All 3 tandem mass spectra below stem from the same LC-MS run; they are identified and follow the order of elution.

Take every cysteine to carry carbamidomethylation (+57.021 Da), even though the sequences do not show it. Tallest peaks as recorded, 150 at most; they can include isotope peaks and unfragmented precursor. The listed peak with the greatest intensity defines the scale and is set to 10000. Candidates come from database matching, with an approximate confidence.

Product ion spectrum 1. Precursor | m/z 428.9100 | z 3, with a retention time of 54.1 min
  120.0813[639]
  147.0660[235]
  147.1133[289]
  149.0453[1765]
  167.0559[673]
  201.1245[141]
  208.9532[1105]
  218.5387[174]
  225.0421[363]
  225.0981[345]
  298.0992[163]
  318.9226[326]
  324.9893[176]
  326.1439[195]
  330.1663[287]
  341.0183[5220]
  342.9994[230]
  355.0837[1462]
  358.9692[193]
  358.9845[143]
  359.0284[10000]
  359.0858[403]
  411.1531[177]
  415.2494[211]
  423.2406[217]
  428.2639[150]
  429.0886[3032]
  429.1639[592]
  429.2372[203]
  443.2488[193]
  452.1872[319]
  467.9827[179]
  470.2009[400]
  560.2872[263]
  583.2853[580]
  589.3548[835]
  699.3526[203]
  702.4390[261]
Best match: SHTSGIITDLIK
Reliability: 90%
Bonds covered: 6 of 11
Protein: DNA, SC023 (AO090023000743, Q2UGR6)
Organism: Aspergillus oryzae
Measured neutral mass: 1283.708 Da
Order not shown by the fragments: S1-H2, S4-G5, T8-I11
Annotation:
| m/z | ion |
|---|---|
| 147.1133 | y1 |
| 225.0981 | b2 |
| 326.1439 | b3 |
| 423.2406 | parent-NH3+++ |
| 452.1872 | b5-H2O |
| 470.2009 | b5 |
| 583.2853 | b6 |
| 589.3548 | y5 |
| 702.4390 | y6 |

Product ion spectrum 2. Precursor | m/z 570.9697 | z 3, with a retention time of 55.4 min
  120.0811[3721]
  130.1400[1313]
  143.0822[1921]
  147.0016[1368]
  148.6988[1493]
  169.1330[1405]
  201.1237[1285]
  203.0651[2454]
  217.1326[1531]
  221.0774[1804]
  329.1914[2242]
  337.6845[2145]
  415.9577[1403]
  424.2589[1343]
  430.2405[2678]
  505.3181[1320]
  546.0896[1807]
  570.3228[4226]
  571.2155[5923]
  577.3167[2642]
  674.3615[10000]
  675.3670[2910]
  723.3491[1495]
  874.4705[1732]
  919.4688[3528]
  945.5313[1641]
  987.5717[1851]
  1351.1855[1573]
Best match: AASDAGHIITVPFTPGR with an M+1 precursor
Reliability: 90%
Bonds covered: 7 of 16
Protein: Catalase-peroxidase (katG, Q2TW34)
Organism: Aspergillus oryzae
Measured neutral mass: 1709.887 Da (M+1 peak)
Order not shown by the fragments: S3-I8, T10-V11, P15-R17
Annotation:
| m/z | ion |
|---|---|
| 120.0811 | immonium F |
| 143.0822 | b2 |
| 201.1237 | internal TV |
| 203.0651 | internal SD |
| 329.1914 | y3 |
| 337.6845 | y6++ |
| 430.2405 | y4 |
| 577.3167 | y5 |
| 674.3615 | y6 |
| 675.3670 | y6 13C |
| 723.3491 | b8 |
| 874.4705 | y8 |
| 919.4688 | b10-H2O |
| 987.5717 | y9 |

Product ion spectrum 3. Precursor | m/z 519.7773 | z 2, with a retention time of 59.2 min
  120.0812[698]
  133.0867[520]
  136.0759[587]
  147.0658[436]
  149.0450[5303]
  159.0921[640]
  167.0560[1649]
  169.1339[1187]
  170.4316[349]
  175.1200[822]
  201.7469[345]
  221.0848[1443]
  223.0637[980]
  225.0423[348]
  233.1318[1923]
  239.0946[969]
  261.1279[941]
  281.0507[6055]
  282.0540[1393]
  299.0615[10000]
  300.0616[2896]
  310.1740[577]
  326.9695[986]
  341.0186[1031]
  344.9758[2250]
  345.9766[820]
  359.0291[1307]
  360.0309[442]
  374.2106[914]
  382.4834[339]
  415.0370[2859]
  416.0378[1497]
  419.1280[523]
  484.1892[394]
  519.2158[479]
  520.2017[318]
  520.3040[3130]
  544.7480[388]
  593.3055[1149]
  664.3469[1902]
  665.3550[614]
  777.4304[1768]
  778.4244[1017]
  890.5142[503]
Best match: M[+15.9949]LLAGVFDR with an M+1 precursor
Reliability: 99%
Bonds covered: 5 of 8
Protein: DNA, SC113 (AO090120000370, Q2U658)
Organism: Aspergillus oryzae
Measured neutral mass: 1037.540 Da (M+1 peak)
Order not shown by the fragments: G5-D8
Annotation:
| m/z | ion |
|---|---|
| 120.0812 | immonium F |
| 175.1200 | y1 |
| 233.1318 | a2 |
| 261.1279 | b2 |
| 374.2106 | b3 |
| 593.3055 | y5 |
| 664.3469 | y6 |
| 665.3550 | y6 13C |
| 777.4304 | y7 |
| 890.5142 | y8 |

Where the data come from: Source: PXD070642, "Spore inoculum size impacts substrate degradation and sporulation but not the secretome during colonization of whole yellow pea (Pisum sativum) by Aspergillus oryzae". Organisms in this study: Lathyrus oleraceus and Aspergillus oryzae RIB40. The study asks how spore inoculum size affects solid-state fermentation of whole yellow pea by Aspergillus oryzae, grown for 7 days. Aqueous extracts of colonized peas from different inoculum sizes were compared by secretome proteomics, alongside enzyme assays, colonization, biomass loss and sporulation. Sample conditions: material: aqueous extract of colonized pea; time: 7 days; medium: whole yellow pea (solid-state fermentation). Proteins were subjected to digestion with trypsin. The instrument was Orbitrap Exploris 480.